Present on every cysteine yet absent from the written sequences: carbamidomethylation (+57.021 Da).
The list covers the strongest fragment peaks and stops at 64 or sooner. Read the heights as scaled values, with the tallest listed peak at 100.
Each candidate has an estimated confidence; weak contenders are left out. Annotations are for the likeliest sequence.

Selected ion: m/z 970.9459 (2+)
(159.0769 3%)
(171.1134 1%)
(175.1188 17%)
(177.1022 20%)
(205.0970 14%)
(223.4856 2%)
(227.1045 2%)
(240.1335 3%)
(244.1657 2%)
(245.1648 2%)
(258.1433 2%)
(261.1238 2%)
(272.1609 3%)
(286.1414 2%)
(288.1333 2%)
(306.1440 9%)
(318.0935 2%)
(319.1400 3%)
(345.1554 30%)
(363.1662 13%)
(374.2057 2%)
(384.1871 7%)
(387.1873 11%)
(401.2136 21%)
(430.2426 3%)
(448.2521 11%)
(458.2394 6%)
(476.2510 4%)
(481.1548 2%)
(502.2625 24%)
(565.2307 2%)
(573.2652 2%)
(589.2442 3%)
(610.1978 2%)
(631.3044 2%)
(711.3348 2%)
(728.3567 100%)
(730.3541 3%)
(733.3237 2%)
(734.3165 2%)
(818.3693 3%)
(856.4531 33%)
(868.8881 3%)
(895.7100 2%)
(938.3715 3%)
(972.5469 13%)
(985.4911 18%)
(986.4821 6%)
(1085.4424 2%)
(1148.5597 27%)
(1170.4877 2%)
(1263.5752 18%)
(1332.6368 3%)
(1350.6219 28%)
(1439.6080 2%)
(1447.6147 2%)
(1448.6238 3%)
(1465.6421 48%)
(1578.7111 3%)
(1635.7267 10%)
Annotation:
int. TG 159.0769
int. GI 171.1134
y1 175.1188
a2 177.1022
b2 205.0970
int. PE 227.1045
int. EK-18 240.1335
int. EK 258.1433
int. TGI 272.1609
int. GID 286.1414
b3-18 288.1333
b3 306.1440
int. DSD 318.0935
b4-18 345.1554
b4 363.1662
y3-17 384.1871
int. TGID 387.1873
y3 401.2136
a5 448.2521
b5-18 458.2394
b5 476.2510
int. DSDY 481.1548
y4 502.2625
b6-18 573.2652
y5 631.3044
y6-17 711.3348
y6 728.3567
y12^2+ 733.3237
y14^2+ 818.3693
y7 856.4531
y8 985.4911
b10 1085.4424
y9 1148.5597
y10 1263.5752
y11 1350.6219
y12-18 1447.6147
y12-17 1448.6238
y12 1465.6421
y13 1578.7111
y14 1635.7267
Top candidate: GFTGIDSDYEKPETPER, confident, 99%
Elemental formula: C84H125N21O32 | Precursor error: -1.4 ppm | Bonds covered: 14 of 16 | Taxon: Homo sapiens | Order not fixed by the main ion series: G1-F2, P15-E16

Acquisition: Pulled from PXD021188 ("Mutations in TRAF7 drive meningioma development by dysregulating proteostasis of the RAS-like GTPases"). The sample material stems from Homo sapiens. Sample details: material: primary meningeal cells; extract: tryptic digest, total proteome. Proteins were subjected to digestion with trypsin. The mass spectrometer was Q Exactive HF.